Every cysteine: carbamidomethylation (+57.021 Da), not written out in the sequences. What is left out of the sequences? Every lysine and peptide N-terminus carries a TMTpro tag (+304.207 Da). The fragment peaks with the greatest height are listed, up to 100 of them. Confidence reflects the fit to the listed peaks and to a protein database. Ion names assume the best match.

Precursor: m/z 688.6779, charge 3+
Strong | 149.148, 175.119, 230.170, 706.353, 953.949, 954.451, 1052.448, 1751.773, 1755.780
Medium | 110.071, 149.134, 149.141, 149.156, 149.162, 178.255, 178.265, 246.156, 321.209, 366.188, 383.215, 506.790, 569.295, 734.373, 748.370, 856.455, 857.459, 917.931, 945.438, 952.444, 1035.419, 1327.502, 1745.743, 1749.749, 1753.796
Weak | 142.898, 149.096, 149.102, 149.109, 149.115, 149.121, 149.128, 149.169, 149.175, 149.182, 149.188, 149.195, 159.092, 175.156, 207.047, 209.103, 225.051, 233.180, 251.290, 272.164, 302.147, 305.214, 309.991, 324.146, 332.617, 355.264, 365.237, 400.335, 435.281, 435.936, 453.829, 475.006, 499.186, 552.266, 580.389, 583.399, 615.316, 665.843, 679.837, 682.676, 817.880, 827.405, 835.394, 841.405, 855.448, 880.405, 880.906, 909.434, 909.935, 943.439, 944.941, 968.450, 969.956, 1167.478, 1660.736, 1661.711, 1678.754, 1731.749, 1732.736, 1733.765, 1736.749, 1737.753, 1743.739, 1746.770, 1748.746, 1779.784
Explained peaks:
110.07,imm H
159.09,imm W
175.12,y1+
246.16,y2+
305.21,tag ion
366.19,y3-NH3+
383.22,y3+
506.79,b3++
552.27,y4-NH3+
569.30,y4+
615.32,b5++
679.84,b6++
682.68,precursor-H2O+++
706.35,y5+
748.37,b7++
835.39,y6+
841.41,b8++
909.94,b9++
1035.42,y8-NH3+
1052.45,y8+
1167.48,y9+
1327.50,y10+
Peptide candidates:
1) KCDGCEHWHAR 99%
Mods: only the fixed ones | Theoretical neutral mass: 2063.0075 Da | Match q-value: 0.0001 | Taxon: Mus musculus | Measured neutral mass: 2063.012 Da

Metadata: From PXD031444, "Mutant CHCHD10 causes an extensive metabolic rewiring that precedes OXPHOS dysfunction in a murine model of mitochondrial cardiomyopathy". Organism of origin: Mus musculus. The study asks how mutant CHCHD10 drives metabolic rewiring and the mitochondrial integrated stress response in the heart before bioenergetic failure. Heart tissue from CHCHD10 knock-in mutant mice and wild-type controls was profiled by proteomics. The sample: material: heart. Proteolysis: trypsin. Peptides were fragmented with HCD and the spectra were recorded on Orbitrap Fusion Lumos.